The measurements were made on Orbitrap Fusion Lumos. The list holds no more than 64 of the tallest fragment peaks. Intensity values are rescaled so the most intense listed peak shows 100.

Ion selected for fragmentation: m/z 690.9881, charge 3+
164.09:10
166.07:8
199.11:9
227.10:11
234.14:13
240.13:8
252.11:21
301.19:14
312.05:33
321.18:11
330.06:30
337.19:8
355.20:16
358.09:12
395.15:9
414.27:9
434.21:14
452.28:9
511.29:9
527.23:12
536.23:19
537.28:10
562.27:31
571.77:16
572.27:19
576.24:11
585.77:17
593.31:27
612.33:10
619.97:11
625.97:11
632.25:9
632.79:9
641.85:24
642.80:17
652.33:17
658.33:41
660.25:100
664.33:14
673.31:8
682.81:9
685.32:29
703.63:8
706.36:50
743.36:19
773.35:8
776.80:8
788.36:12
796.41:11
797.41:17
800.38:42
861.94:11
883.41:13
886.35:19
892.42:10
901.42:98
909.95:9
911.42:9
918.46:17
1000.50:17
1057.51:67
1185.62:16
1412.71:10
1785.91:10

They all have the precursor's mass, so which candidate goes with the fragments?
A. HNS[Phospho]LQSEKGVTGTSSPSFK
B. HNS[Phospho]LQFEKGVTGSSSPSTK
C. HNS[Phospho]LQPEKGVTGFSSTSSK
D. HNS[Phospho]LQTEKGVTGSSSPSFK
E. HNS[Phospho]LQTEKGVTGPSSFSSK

Option C.

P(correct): 99%
Assignments: 199.11 -> int(PE-CO) | 227.10 -> int(PE) | 234.14 -> y2 | 252.11 -> b2 | 321.18 -> y3 | 337.19 -> int(PEK-H2O) | 355.20 -> int(PEK) | 434.21 -> b4-H3PO4 | 511.29 -> int(PEKGV) | 527.23 -> b9-H2O++ | 536.23 -> b9++ | 562.27 -> b5-H3PO4 | 585.77 -> b10++ | 593.31 -> y12++ | 612.33 -> int(PEKGVT) | 632.25 -> a5 | 658.33 -> precursor-H3PO4+++ | 660.25 -> b5 | 685.32 -> precursor-NH3+++ | 706.36 -> y14++ | 743.36 -> y7 | 773.35 -> b14-NH3++ | 800.38 -> y8 | 883.41 -> y9-H2O | 886.35 -> b7 | 901.42 -> y9 | 918.46 -> y18-H3PO4++ | 1000.50 -> y10 | 1057.51 -> y11 | 1185.62 -> y12